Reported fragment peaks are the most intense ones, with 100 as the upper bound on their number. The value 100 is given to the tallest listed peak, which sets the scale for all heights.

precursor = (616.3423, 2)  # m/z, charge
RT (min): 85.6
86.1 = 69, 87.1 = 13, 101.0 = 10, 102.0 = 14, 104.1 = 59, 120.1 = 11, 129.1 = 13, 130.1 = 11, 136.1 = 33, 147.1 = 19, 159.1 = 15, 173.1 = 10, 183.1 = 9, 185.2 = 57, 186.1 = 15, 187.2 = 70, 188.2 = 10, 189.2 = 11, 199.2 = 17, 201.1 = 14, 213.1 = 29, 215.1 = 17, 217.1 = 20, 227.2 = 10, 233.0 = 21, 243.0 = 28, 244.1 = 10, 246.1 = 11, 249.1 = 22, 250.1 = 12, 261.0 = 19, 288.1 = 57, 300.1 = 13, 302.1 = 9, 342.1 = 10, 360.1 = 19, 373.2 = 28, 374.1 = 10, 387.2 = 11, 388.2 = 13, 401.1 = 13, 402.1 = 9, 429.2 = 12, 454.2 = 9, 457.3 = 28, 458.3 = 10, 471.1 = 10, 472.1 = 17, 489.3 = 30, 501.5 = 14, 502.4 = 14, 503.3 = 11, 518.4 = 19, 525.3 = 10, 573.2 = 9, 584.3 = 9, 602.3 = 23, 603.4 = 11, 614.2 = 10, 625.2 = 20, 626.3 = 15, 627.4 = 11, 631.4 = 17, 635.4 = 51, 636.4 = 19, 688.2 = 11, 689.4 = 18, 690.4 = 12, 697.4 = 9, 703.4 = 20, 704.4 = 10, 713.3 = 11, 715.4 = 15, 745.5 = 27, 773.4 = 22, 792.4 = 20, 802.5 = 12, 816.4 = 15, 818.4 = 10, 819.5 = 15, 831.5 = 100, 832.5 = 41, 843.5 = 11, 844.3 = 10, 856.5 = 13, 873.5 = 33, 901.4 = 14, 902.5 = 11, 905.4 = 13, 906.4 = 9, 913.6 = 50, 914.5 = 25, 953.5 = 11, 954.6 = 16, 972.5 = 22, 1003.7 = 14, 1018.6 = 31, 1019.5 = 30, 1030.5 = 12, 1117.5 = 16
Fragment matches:
129.1: y1-18
147.1: y1
159.1: imm(W)
185.2: a2
213.1: b2
300.1: b3
388.2: y4
429.2: b4
689.4: y6
802.5: y7
843.5: b7
953.5: b9-18
1018.6: y9
1117.5: y10
Suggested sequence: LVSELWDAGIK with an M+1 precursor [0.90]; else TISVATVDGGRR [0.05]
The evidence is split between these peptides.
PTMs: none | Elemental formula: C57H91N13O17 | Bonds covered: 7 of 10 | Order not fixed by the main ion series: W6-D7, A8-I10

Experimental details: Organism: Homo sapiens. The sample was digested using trypsin. Spectra from Orbitrap Eclipse, fragmentation method HCD. Fragment m/z values are accurate only to about 0.5.